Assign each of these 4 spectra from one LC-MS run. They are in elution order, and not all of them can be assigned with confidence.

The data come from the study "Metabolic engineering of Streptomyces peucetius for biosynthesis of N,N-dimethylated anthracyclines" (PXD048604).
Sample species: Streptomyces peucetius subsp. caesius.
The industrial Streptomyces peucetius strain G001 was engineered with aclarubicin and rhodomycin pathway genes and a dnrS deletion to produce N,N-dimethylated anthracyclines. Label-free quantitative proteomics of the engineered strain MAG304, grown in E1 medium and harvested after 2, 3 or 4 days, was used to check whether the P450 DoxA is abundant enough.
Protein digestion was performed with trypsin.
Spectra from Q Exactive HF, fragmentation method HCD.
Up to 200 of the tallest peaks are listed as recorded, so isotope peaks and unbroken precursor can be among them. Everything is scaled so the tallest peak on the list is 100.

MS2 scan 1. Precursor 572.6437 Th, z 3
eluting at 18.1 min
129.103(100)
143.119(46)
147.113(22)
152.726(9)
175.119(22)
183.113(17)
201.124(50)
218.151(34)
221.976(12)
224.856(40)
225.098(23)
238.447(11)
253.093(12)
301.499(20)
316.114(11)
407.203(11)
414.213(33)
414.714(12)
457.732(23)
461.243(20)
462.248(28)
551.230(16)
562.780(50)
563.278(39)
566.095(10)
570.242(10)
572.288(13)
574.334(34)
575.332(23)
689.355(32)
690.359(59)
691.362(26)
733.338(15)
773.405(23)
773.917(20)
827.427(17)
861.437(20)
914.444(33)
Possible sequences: unidentified

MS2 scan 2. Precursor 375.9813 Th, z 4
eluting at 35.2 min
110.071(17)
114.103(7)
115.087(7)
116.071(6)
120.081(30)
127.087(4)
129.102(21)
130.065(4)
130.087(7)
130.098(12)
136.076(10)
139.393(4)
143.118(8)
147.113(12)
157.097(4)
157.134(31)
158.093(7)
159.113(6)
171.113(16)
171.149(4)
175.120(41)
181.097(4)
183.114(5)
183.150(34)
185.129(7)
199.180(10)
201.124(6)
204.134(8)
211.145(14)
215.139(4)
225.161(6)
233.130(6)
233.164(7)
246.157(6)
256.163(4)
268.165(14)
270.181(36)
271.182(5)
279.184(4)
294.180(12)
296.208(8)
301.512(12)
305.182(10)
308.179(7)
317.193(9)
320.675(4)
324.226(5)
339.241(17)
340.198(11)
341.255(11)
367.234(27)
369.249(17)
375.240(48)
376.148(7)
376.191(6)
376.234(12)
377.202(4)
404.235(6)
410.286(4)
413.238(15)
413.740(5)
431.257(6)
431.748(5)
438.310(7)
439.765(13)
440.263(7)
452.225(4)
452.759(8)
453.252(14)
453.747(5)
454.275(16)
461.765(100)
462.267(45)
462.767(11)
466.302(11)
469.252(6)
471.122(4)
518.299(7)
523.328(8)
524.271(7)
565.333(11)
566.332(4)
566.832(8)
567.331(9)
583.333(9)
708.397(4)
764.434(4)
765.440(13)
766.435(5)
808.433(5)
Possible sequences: not identified

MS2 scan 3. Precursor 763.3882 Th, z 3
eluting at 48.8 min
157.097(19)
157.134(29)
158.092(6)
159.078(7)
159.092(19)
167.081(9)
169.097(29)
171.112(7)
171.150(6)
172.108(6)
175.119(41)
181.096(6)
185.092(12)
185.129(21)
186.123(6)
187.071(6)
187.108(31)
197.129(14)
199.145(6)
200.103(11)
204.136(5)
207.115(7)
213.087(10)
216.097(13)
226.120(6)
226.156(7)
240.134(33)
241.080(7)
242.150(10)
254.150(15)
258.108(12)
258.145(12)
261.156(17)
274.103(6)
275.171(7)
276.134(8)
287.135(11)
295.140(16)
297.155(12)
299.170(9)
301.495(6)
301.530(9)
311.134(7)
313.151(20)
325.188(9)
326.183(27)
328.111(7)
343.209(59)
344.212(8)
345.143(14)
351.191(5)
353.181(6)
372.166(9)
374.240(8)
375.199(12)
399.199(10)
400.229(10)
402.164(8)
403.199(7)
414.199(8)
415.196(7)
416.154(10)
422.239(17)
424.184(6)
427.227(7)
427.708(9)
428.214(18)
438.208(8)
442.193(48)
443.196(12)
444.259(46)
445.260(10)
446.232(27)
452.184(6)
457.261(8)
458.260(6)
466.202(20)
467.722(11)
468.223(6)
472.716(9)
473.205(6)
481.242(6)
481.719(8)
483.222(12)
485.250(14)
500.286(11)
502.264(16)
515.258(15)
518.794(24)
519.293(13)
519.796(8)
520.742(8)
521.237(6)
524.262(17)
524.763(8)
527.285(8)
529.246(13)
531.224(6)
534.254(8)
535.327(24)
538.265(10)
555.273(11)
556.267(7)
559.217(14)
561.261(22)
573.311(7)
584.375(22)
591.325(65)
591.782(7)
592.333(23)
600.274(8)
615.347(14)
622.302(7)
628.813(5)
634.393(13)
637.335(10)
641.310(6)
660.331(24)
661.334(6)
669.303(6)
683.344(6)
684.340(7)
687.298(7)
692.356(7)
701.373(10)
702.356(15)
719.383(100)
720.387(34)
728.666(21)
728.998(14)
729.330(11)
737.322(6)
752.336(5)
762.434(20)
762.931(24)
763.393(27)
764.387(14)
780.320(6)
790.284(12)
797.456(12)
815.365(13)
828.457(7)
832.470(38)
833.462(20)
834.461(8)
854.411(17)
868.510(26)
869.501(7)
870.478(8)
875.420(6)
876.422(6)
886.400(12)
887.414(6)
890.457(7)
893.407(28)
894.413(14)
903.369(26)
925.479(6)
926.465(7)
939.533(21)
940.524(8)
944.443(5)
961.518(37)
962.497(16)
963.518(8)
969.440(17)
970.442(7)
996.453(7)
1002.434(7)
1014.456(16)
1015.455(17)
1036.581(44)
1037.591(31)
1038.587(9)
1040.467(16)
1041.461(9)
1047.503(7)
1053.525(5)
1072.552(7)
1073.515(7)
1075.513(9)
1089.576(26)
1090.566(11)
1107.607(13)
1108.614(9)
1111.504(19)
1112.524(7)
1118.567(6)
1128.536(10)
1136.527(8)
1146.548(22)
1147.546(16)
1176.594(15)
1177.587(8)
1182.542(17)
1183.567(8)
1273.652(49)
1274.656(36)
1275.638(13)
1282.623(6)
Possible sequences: unidentified

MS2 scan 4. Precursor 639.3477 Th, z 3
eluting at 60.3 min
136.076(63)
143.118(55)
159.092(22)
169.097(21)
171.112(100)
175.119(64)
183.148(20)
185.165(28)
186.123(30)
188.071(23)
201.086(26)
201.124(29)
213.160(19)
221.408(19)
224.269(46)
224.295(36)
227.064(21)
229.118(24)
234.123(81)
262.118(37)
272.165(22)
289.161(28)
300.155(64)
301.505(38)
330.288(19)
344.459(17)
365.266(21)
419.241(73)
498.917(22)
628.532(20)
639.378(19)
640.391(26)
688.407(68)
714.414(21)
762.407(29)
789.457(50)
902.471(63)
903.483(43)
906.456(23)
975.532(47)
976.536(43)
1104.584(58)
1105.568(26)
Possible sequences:
1) VAEVLDGKEWTGLVPFR	0.99
Modified residues: none
Assigned peaks:
175.119: y1
419.241: y3
688.407: y6
789.457: y7
975.532: y8
1104.584: y9
171.112: b2
300.155: b3
143.118: a2
272.165: a3
185.165: int VL-CO
186.123: int GK
201.086: int AE
201.124: int EV-CO
213.160: int VL
229.118: int EV
159.092: imm. W
976.536: y8+i